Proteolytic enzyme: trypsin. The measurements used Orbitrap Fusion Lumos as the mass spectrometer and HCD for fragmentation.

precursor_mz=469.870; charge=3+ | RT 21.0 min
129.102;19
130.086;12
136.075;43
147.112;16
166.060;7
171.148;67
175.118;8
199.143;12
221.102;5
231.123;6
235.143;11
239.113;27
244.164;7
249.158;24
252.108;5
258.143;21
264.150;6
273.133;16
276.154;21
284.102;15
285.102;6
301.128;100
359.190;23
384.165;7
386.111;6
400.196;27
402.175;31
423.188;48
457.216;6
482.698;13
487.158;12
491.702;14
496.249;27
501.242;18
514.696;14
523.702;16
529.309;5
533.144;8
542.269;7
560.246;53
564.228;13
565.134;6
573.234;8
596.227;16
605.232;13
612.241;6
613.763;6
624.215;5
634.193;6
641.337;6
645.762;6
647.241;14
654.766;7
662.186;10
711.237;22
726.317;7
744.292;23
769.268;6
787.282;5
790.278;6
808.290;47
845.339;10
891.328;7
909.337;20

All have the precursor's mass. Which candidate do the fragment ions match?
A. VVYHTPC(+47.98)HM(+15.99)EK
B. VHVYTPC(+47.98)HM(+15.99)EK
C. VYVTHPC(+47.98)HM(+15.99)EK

The answer is A. Totals of matched b and y ions: 11 for A, 8 for B and 9 for C.

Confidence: 90%
Ions assigned: 301.128: int YH, 171.148: a2, 560.246: y4, 423.188: y3, 808.290: y6, 136.075: Imm-Y, 402.175: int YHT, 239.113: int HT, 496.249: y4-CH4SO, 400.196: int VYH, 359.190: y3-CH4SO, 744.292: y6-CH4SO, 711.237: y5, 276.154: y2, 258.143: y2-H2O, 909.337: y7, 129.102: y1-H2O, 501.242: int VYHT, 523.702: y8++, 147.112: y1, 273.133: int YH-CO, 596.227: y9-H2O++, 647.241: y5-CH4SO, 514.696: y8-H2O++, 491.702: y8-CH4SO++, 605.232: y9++, 130.086: y1-NH3, 487.158: int HTPC(+47.98), 199.143: b2, 662.186: int PC(+47.98)HM(+15.99)E, 845.339: y7-CH4SO, 573.234: y9-CH4SO++, 533.144: int PC(+47.98)HM(+15.99), 384.165: int YHT-H2O, 891.328: y7-H2O, 654.766: y10++, 285.102: int HM(+15.99), 386.111: int PC(+47.98)H, 645.762: y10-H2O++, 565.134: int C(+47.98)HM(+15.99)E, 790.278: y6-H2O, 221.102: int HT-H2O